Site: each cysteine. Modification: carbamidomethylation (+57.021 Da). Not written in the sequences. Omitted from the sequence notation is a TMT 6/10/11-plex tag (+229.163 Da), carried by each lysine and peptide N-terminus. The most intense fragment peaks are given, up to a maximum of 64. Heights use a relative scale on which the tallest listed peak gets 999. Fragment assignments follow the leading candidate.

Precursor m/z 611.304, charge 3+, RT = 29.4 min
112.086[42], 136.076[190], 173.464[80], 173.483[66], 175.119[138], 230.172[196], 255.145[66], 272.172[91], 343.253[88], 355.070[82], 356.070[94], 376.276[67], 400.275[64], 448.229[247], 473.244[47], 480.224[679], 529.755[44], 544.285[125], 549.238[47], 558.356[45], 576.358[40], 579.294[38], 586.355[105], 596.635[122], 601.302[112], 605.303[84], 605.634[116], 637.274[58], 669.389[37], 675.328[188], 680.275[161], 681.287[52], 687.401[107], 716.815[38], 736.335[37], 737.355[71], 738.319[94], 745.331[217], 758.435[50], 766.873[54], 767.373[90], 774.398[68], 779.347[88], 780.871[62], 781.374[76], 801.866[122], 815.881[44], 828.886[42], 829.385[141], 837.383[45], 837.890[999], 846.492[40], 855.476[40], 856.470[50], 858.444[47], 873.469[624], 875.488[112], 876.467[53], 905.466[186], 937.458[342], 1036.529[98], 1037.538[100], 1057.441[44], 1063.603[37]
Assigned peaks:
175.119  y1+
272.172  y2+
473.244  y4+
544.285  y5+
675.328  y6+
774.398  y7+
937.458  y8+
716.815  y12++
745.331  y13++
343.253  b1+
400.275  b2+
586.355  b3+
687.401  b4+
758.435  b5+
255.145  y2-NH3+
1057.441  y9-NH3+
736.335  y13-H2O++
669.389  b4-H2O+
558.356  a3+
605.303  precursor-H2O+++
605.634  precursor-NH3+++
112.086  imm. R-NH3
136.076  imm. Y
230.172  whole tag
Sequence: LGWTADYVMANSPR plus a sodium ion in place of a proton (+21.982 Da), site not determined, 90%
Observed mass: 1830.890 Da

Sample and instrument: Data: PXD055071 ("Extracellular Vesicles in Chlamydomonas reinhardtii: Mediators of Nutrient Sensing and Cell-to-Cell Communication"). This one is from Chlamydomonas reinhardtii. Experimental condition: material: extracellular vesicles from culture medium. For digestion, trypsin was used. The fragmentation method was HCD, and the measurements were made on Orbitrap Fusion.